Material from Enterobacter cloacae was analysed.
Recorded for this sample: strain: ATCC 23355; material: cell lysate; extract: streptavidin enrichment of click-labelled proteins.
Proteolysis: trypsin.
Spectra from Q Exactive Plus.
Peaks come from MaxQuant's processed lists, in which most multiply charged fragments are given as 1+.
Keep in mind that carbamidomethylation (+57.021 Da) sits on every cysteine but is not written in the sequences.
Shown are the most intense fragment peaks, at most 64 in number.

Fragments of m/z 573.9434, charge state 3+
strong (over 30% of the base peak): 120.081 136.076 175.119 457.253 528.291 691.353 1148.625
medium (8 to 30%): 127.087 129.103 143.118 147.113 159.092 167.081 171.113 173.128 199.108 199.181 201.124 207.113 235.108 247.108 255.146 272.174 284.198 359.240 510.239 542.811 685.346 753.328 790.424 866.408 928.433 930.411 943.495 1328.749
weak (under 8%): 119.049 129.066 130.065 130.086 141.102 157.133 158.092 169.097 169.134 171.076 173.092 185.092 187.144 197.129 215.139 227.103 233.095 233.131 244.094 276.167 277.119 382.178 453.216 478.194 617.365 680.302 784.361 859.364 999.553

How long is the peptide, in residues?
Residue count: 16.

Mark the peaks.
y6 at 691.353, immonium Y at 136.076, y5 at 528.291, y4 at 457.253, immonium F at 120.081, y1 at 175.119, a2 at 207.113, internal-AV-28 at 143.118, internal-AV at 171.113, y7 at 790.424, y2-17 at 255.146, y2 at 272.174, b2 at 235.108, b9 at 930.411, b8 at 859.364, b3 at 382.178, b4 at 453.216, internal-GA at 129.066, internal-GAD at 244.094, y1-17 at 158.092

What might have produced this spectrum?
YAFAYGADAVYAGQPR [0.99]

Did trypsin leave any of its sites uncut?
Missed cleavages: none.

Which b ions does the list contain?
b2, b3, b4, b8 and b9.

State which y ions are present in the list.
y1, y2, y4, y5, y6 and y7.

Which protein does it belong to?
tRNA hydroxylation protein P (DN595_15970, A0AB37VFM6), residues 18 to 33; it is shared, with other genes numbering 9.